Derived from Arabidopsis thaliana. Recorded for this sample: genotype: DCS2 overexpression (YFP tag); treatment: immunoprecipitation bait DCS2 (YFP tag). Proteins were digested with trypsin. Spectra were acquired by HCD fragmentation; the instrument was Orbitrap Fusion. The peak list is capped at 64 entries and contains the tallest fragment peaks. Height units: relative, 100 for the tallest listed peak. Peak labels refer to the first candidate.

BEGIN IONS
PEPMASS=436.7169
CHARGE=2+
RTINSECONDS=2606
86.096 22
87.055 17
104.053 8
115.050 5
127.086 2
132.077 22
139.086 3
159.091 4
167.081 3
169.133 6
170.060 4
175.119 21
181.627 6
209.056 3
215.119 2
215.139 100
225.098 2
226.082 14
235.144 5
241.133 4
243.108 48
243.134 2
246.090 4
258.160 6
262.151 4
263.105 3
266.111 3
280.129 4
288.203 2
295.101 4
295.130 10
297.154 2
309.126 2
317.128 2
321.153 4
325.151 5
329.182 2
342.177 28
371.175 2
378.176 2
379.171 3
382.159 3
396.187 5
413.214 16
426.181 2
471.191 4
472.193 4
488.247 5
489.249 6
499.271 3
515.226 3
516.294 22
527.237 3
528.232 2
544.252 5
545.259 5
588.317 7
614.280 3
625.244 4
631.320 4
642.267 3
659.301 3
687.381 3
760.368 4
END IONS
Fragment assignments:
m/z 215.139: y2 +PV
m/z 329.182: y3 +N
m/z 243.108: b2 +NQ
m/z 342.177: b3 +V
m/z 413.214: b4 +A
m/z 544.252: b5 +M
m/z 225.098: b2-H2O
m/z 226.082: b2-NH3
m/z 325.151: b3-NH3
m/z 396.187: b4-NH3
m/z 87.055: a1
m/z 246.090: internal-MN
m/z 317.128: internal-AMN
m/z 104.053: Imm-M
Call: NQVAMNPV
Probability correct: 0.98
Molecular formula: C36H61N11O12S | Calculated monoisotopic mass: 871.4222 Da | Precursor error: -3.4 ppm | Matched intensity: 50% | Precursor neutral mass: 871.419 Da | Termini: one end was not made by the enzyme